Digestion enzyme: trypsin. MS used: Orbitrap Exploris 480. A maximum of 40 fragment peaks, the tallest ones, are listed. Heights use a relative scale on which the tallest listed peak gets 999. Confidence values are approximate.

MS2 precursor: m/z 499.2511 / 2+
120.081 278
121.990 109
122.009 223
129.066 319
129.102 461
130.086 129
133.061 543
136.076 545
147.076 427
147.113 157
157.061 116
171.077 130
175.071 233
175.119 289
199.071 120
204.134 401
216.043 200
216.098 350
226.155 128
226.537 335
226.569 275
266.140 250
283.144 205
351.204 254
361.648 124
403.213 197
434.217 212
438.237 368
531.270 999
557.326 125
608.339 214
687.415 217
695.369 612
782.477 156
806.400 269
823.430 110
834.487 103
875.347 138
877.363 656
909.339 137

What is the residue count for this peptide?
Peptide length = 10 residues.

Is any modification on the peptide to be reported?
No, none.

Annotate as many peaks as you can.
147.113 → y1 +K
204.134 → y2 +G
351.204 → y3 +F
438.237 → y4 +S
608.339 → y6 +GL
695.369 → y7 +S
823.430 → y8 +Q
175.071 → b2 +SS
129.102 → y1-H2O
130.086 → y1-NH3
806.400 → y8-NH3
403.213 → y8-H2O^2
157.061 → b2-H2O
147.076 → a2
120.081 → F immonium

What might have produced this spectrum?
1. SSQSGLSFGK	secure

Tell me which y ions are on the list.
y1, y2, y3, y4, y6, y7 and y8.

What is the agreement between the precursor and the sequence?
m/z (calc) = 499.2511; error = 0.0 ppm.

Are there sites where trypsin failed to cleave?
No missed cleavages.